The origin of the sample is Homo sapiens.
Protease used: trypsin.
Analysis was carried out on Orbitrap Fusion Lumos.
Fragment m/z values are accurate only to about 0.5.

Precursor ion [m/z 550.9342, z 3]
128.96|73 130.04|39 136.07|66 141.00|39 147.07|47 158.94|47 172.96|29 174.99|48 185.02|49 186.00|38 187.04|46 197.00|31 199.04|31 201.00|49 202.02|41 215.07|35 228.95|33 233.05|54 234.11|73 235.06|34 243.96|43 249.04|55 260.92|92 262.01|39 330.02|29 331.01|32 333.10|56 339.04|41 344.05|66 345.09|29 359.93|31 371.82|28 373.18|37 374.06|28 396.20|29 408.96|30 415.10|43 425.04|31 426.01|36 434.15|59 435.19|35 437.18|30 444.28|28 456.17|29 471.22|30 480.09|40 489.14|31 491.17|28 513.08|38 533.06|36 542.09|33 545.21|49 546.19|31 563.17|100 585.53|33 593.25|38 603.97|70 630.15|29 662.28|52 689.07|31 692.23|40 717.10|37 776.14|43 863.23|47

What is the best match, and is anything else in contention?
  MEIDDLASNVETVSK - high, 99%

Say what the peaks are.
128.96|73[n/a] 130.04|39[n/a] 136.07|66[n/a] 141.00|39[n/a] 147.07|47[y1] 158.94|47[n/a] 172.96|29[n/a] 174.99|48[n/a] 185.02|49[n/a] 186.00|38[n/a] 187.04|46[n/a] 197.00|31[n/a] 199.04|31[n/a] 201.00|49[n/a] 202.02|41[n/a] 215.07|35[n/a] 228.95|33[n/a] 233.05|54[a2] 234.11|73[y2] 235.06|34[n/a] 243.96|43[n/a] 249.04|55[n/a] 260.92|92[b2] 262.01|39[n/a] 330.02|29[n/a] 331.01|32[n/a] 333.10|56[y3] 339.04|41[n/a] 344.05|66[n/a] 345.09|29[n/a] 359.93|31[n/a] 371.82|28[n/a] 373.18|37[n/a] 374.06|28[n/a] 396.20|29[n/a] 408.96|30[n/a] 415.10|43[n/a] 425.04|31[n/a] 426.01|36[n/a] 434.15|59[y4] 435.19|35[n/a] 437.18|30[n/a] 444.28|28[n/a] 456.17|29[n/a] 471.22|30[b4-H2O] 480.09|40[n/a] 489.14|31[b4] 491.17|28[n/a] 513.08|38[n/a] 533.06|36[n/a] 542.09|33[n/a] 545.21|49[n/a] 546.19|31[n/a] 563.17|100[y5] 585.53|33[n/a] 593.25|38[n/a] 603.97|70[b5] 630.15|29[y12-H2O^2+] 662.28|52[y6] 689.07|31[n/a] 692.23|40[n/a] 717.10|37[b6] 776.14|43[n/a] 863.23|47[y8]

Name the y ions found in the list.
y1, y2, y3, y4, y5, y6 and y8.

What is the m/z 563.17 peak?
m/z 563.17 = y5; the last 5 residues (ETVSK), charge 1+.